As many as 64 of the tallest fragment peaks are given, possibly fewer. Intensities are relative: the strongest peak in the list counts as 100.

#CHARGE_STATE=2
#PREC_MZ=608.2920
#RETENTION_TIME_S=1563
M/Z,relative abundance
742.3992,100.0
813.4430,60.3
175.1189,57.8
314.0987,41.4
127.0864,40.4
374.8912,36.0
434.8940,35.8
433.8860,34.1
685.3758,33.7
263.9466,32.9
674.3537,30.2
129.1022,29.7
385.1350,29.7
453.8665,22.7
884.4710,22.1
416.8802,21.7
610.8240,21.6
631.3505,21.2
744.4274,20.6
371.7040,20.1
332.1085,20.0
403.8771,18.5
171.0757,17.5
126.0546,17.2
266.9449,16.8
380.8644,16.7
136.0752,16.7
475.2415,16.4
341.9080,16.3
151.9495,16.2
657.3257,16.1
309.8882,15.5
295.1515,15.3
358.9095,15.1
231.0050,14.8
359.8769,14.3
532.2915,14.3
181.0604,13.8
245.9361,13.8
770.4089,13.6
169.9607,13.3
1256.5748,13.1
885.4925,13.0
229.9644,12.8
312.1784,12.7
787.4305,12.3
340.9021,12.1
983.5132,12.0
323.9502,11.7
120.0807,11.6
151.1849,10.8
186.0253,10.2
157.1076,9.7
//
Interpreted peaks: y1 = 175.1189; y2 = 312.1784; y3 = 475.2415; y5 = 685.3758; y6 = 742.3992; y6^2 = 371.7040; y7 = 813.4430; y8 = 884.4710; b3 = 332.1085; y1-H2O = 157.1076; y2-NH3 = 295.1515; b3-H2O = 314.0987; b4-H2O = 385.1350; Y immonium = 136.0752
Call: ESDAAGPLYHR [0.99]
Chemical formula: C52H78N16O18
Precursor error: +1.2 ppm
Matched intensity: 38%
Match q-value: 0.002
From protein: Uncharacterized protein (PTSG_05544, F2UBI3)
Precursor neutral mass: 1214.569 Da

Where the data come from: Digestion protease: trypsin.